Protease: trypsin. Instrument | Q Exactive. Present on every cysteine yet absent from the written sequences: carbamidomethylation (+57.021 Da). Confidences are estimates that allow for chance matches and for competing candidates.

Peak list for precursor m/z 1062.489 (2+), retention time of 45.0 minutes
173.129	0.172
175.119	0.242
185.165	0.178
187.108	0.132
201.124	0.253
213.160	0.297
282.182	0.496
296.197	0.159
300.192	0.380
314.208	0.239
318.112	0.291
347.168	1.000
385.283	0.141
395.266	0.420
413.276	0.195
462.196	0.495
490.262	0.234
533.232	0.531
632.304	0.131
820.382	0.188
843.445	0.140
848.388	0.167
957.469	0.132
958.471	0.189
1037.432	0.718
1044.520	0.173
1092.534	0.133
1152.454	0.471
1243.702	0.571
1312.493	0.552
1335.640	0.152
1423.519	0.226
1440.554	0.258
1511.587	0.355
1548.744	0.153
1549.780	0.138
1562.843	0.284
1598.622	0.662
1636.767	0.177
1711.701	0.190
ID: VLSILSAQCN[Deamidated]GCSTVAN[Deamidated]GDR
P(correct): 99%
Modified residues: deamidation on N10 and deamidation on N17
Calculated monoisotopic mass: 2122.9623 Da
Intensity explained: 74%
Observed mass: 2122.963 Da
Fragment ions:
| m/z | ion |
|---|---|
| 173.129 | int LS-CO |
| 175.119 | y1 |
| 185.165 | a2 |
| 201.124 | int LS |
| 213.160 | b2 |
| 282.182 | b3-H2O |
| 296.197 | int LSI-H2O |
| 300.192 | b3 |
| 314.208 | int LSI |
| 347.168 | y3 |
| 385.283 | a4 |
| 395.266 | b4-H2O |
| 413.276 | b4 |
| 462.196 | y4 |
| 533.232 | y5 |
| 632.304 | y6 |
| 820.382 | y8 |
| 1037.432 | y10 |
| 1152.454 | y11 |
| 1312.493 | y12 |
| 1423.519 | y13-NH3 |
| 1440.554 | y13 |
| 1511.587 | y14 |
| 1598.622 | y15 |
| 1711.701 | y16 |